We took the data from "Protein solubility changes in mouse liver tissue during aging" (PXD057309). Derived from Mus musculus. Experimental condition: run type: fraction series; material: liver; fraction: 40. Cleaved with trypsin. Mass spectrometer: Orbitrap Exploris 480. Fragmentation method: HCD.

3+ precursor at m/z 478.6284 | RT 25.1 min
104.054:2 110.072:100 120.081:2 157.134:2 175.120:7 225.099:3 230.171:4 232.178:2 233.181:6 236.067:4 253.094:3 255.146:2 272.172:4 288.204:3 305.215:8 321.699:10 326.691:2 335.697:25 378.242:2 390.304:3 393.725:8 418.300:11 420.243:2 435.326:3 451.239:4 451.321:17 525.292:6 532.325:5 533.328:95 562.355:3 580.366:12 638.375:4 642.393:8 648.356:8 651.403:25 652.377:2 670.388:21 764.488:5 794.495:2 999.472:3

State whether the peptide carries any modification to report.
Yes. To report: a TMTpro tag on the N-terminus and a TMTpro tag on K7.

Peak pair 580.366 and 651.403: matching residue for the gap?
The gap comes to 71.037. The residue that fits is alanine (A), residue mass 71.037.

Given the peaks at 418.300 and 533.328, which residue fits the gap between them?
Peak-to-peak difference 115.028; matches aspartate (D), residue mass 115.027.

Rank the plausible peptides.
[TMTpro]-LDHLAEK[TMTpro] [secure, 99%]

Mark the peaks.
- 451.32: y1
- 580.37: y2
- 651.40: y3
- 764.49: y4
- 418.30: b1
- 533.33: b2
- 670.39: b3
- 335.70: b3++
- 562.36: y2-H2O
- 652.38: b3-H2O
- 326.69: b3-H2O++
- 390.30: a1
- 642.39: a3
- 225.10: internal DH-CO
- 253.09: internal DH
- 110.07: imm. H
- 305.22: whole tag

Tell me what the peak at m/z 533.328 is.
The ion b2 gives the peak at m/z 533.328; it corresponds to the first 2 residues (LD), charge 1+.

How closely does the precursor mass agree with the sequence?
The deviation from the calculated m/z of 478.6251 is +6.9 ppm.

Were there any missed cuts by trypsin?
No.

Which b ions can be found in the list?
b1, b2 and b3.